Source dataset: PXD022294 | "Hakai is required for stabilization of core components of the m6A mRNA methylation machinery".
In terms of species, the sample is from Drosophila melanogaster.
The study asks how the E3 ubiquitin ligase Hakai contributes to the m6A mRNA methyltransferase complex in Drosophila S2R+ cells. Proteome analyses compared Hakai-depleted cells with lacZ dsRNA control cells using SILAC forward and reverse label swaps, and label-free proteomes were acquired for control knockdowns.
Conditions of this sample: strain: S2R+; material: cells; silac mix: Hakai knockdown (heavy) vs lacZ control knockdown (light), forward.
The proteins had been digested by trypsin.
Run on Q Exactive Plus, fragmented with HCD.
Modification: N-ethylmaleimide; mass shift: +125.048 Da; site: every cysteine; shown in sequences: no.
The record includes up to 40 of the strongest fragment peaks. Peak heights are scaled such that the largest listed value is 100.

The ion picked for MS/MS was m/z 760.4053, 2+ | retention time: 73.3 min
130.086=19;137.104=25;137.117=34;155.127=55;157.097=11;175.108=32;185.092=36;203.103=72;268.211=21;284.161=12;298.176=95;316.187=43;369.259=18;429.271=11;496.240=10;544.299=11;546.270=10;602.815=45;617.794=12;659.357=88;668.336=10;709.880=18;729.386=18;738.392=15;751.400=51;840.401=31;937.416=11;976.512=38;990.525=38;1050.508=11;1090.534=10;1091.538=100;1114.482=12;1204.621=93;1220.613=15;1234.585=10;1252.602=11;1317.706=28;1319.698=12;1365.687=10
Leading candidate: TTILDK[+8.0142]CNETIK[+8.0142]
Match confidence: firm, 99%
Formula: C52[13C]12H110N12[15N]4O23S
Monoisotopic mass: 1518.7934 Da
Mass error: +1.7 ppm
Explained intensity: 81%
Protein: Heat shock 70 kDa protein cognate 4 (Hsc70-4, P11147)
Taxon: Drosophila melanogaster
Observed mass: 1518.796 Da
Residues whose order the peaks leave open: C7-E9
Assignments: 155.127 y1; 268.211 y2; 369.259 y3; 840.401 y6; 976.512 y7; 1091.538 y8; 546.270 y8 2+; 1204.621 y9; 602.815 y9 2+; 1317.706 y10; 659.357 y10 2+; 709.880 y11 2+; 203.103 b2; 316.187 b3; 429.271 b4; 544.299 b5; 1252.602 b10; 1365.687 b11; 137.117 y1-H2O; 185.092 b2-H2O; 298.176 b3-H2O; 1234.585 b10-H2O; 617.794 b10-H2O 2+; 175.108 a2; 751.400 precursor-H2O 2+